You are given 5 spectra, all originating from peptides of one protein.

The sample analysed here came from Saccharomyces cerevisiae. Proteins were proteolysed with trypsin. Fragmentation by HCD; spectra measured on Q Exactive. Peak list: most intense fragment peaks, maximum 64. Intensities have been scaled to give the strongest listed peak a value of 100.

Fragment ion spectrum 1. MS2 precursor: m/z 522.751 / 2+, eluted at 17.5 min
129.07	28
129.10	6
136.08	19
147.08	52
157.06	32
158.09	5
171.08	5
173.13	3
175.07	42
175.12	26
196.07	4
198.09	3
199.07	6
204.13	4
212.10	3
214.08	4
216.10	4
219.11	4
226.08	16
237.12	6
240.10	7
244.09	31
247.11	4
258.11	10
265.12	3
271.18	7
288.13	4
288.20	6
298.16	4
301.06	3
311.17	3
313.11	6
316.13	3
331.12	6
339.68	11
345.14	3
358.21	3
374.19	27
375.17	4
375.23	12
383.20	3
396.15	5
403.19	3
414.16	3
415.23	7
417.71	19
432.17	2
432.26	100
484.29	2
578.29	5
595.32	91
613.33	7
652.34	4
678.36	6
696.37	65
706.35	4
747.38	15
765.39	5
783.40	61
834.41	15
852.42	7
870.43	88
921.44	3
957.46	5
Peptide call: SSSSTYGSIR, secure, 99%
Fragment annotation: 175.12 y1 | 288.20 y2 | 375.23 y3 | 432.26 y4 | 595.32 y5 | 298.16 y5²⁺ | 696.37 y6 | 783.40 y7 | 870.43 y8 | 957.46 y9 | 175.07 b2 | 158.09 y1-NH3 | 271.18 y2-NH3 | 358.21 y3-NH3 | 415.23 y4-NH3 | 578.29 y5-NH3 | 678.36 y6-H2O | 339.68 y6-H2O²⁺ | 765.39 y7-H2O | 383.20 y7-H2O²⁺ | 852.42 y8-H2O | 157.06 b2-H2O | 244.09 b3-H2O | 331.12 b4-H2O | 432.17 b5-H2O | 147.08 a2 | 237.12 internal TY-CO | 247.11 internal TY-H2O | 265.12 internal TY | 136.08 immonium Y

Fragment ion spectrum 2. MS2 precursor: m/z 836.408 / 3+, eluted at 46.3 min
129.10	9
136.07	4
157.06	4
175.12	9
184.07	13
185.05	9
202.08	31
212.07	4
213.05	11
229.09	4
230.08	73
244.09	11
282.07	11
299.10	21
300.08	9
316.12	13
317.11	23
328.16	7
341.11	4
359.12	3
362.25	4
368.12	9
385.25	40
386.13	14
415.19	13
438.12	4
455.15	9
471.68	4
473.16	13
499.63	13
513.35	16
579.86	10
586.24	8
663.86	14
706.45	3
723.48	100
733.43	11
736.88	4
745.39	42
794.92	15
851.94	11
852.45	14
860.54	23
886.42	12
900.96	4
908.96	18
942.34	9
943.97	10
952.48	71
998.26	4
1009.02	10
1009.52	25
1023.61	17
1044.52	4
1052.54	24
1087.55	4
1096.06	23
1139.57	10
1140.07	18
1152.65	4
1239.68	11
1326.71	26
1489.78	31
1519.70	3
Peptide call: NDSSSISNNVYSSEYHPIKPLR, secure, 99%
Fragment annotation: 175.12 y1 | 385.25 y3 | 513.35 y4 | 723.48 y6 | 362.25 y6²⁺ | 860.54 y7 | 1023.61 y8 | 1152.65 y9 | 1239.68 y10 | 1326.71 y11 | 663.86 y11²⁺ | 1489.78 y12 | 745.39 y12²⁺ | 794.92 y13²⁺ | 851.94 y14²⁺ | 908.96 y15²⁺ | 952.48 y16²⁺ | 1009.02 y17²⁺ | 1052.54 y18²⁺ | 1096.06 y19²⁺ | 1139.57 y20²⁺ | 230.08 b2 | 317.11 b3 | 706.45 y6-NH3 | 943.97 y16-NH3²⁺ | 212.07 b2-H2O | 213.05 b2-NH3 | 299.10 b3-H2O | 300.08 b3-NH3 | 386.13 b4-H2O | 473.16 b5-H2O | 586.24 b6-H2O | 202.08 a2 | 229.09 internal NN | 316.12 internal SNN | 328.16 internal NNV | 415.19 internal SNNV | 136.07 immonium Y | 852.45 y14²⁺ 13C | 1140.07 y20²⁺ 13C

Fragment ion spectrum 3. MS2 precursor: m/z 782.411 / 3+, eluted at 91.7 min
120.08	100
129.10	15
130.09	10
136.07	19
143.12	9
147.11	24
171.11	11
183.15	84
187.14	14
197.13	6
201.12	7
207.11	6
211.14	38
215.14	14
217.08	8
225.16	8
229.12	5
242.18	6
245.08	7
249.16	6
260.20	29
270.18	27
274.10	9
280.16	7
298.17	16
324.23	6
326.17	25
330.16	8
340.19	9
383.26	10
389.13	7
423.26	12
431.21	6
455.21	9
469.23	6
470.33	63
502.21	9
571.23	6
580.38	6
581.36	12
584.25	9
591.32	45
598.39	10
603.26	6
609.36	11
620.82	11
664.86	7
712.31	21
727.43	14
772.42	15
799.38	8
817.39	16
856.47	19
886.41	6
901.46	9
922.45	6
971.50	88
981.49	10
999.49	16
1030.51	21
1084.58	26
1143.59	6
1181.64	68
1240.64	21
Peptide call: LTTLDTGDLSFPIDEEQPILK, secure, 99%
Fragment annotation: 147.11 y1 | 260.20 y2 | 187.14 y3²⁺ | 470.33 y4 | 598.39 y5 | 727.43 y6 | 856.47 y7 | 971.50 y8 | 1084.58 y9 | 1181.64 y10 | 591.32 y10²⁺ | 664.86 y11²⁺ | 901.46 y16²⁺ | 215.14 b2 | 817.39 b8 | 129.10 y1-H2O | 130.09 y1-NH3 | 242.18 y2-H2O | 581.36 y5-NH3 | 197.13 b2-H2O | 298.17 b3-H2O | 799.38 b8-H2O | 999.49 b10-H2O | 183.15 internal PI-CO | 201.12 internal LS | 211.14 internal PI | 217.08 internal DT | 229.12 internal LD | 245.08 internal DE | 274.10 internal DTG | 324.23 internal PIL | 326.17 internal PID | 330.16 internal TLD | 389.13 internal DTGD | 431.21 internal TTLD | 455.21 internal PIDE | 584.25 internal PIDEE | 712.31 internal PIDEEQ | 120.08 immonium F

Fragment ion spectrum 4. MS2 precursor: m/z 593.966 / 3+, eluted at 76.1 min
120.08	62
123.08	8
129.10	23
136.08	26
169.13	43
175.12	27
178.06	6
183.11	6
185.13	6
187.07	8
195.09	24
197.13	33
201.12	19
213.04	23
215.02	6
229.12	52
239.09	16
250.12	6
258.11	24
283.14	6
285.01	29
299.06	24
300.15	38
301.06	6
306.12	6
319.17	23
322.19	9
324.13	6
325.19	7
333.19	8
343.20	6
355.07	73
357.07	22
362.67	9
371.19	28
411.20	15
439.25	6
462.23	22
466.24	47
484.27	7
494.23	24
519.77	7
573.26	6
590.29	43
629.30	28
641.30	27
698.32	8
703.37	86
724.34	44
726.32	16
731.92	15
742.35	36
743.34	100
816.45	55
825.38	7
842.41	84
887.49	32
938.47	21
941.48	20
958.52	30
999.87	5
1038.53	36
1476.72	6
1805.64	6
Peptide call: GHEGLFTPVVNYFGSR, secure, 99%
Fragment annotation: 175.12 y1 | 319.17 y3 | 466.24 y4 | 629.30 y5 | 743.34 y6 | 842.41 y7 | 941.48 y8 | 1038.53 y9 | 519.77 y9²⁺ | 195.09 b2 | 324.13 b3 | 494.23 b5 | 641.30 b6 | 742.35 b7 | 938.47 b9 | 726.32 y6-NH3 | 825.38 y7-NH3 | 306.12 b3-H2O | 724.34 b7-H2O | 362.67 b7-H2O²⁺ | 411.20 b8-H2O²⁺ | 169.13 internal PV-CO | 187.07 internal EG | 197.13 internal PV | 120.08 immonium F | 136.08 immonium Y
Likely interfering peptide: LDAALLQEASR (2+, m/z 593.83): 229.12 b2 | 300.15 b3 | 333.19 y3 | 371.19 b4 | 462.23 y4 | 484.27 b5 | 590.29 y5 | 703.37 y6 | 816.45 y7 | 887.49 y8 | 958.52 y9

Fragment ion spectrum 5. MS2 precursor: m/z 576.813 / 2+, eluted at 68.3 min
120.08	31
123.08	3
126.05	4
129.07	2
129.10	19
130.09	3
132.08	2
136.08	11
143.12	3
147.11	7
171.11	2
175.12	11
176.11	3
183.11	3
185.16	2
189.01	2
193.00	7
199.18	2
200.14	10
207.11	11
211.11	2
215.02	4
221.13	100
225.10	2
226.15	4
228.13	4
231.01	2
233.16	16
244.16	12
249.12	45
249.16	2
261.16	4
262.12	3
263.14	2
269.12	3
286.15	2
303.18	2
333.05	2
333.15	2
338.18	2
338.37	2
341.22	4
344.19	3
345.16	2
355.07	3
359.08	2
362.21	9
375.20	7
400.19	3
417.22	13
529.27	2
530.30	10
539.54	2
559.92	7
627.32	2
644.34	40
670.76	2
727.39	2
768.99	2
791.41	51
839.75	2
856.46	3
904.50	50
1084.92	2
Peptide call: TFLFNINQR, secure, 99%
Fragment annotation: 175.12 y1 | 303.18 y2 | 417.22 y3 | 530.30 y4 | 644.34 y5 | 791.41 y6 | 904.50 y7 | 249.12 b2 | 362.21 b3 | 286.15 y2-NH3 | 400.19 y3-NH3 | 627.32 y5-NH3 | 344.19 b3-H2O | 221.13 a2 | 200.14 internal NI-CO | 228.13 internal NI | 233.16 internal FL-CO | 261.16 internal FL | 262.12 internal FN | 375.20 internal LFN | 120.08 immonium F

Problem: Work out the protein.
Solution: Uncharacterized membrane protein YDL180W (YDL180W, Q12301).

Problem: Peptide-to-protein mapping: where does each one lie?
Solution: TFLFNINQR (80-88), NDSSSISNNVYSSEYHPIKPLR (221-242), SSSSTYGSIR (243-252), LTTLDTGDLSFPIDEEQPILK (285-305), GHEGLFTPVVNYFGSR (375-390).

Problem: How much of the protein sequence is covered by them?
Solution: Coverage = 78/547 residues = 14%.